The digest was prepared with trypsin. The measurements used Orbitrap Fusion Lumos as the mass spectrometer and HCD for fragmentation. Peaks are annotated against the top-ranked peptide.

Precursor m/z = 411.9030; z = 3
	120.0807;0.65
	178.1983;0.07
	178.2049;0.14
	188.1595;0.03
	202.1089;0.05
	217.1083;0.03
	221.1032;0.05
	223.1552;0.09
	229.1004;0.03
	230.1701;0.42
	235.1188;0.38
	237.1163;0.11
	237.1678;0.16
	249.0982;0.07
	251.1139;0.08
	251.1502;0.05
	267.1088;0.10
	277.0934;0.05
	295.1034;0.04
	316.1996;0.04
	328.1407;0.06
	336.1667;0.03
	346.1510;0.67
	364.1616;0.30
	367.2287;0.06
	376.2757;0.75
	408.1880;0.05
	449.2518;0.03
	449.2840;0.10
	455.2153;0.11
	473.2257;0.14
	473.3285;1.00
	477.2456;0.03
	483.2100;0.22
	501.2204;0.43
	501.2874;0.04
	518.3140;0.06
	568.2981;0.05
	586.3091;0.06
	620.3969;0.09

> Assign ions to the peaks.
376.2757	y1 +K(tmt)
473.3285	y2 +P
237.1678	y2²⁺
620.3969	y3 +F
235.1188	b2 +HP
364.1616	b3 +E
501.2204	b4 +H
251.1139	b4²⁺
217.1083	b2-H2O
346.1510	b3-H2O
483.2100	b4-H2O
336.1667	a3
473.2257	a4
223.1552	internal HI-CO
249.0982	internal EH-H2O
251.1502	internal HI
267.1088	internal EH
477.2456	internal PEHI
120.0807	immonium F
230.1701	cleaved tag

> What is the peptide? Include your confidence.
1. HPEHIFPK(tmt) 0.99

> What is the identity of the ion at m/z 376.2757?
Ion y1 is the peak at m/z 376.2757: the last residue (K), charge 1+.

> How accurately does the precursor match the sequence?
The deviation from the calculated m/z of 411.9029 is +0.2 ppm.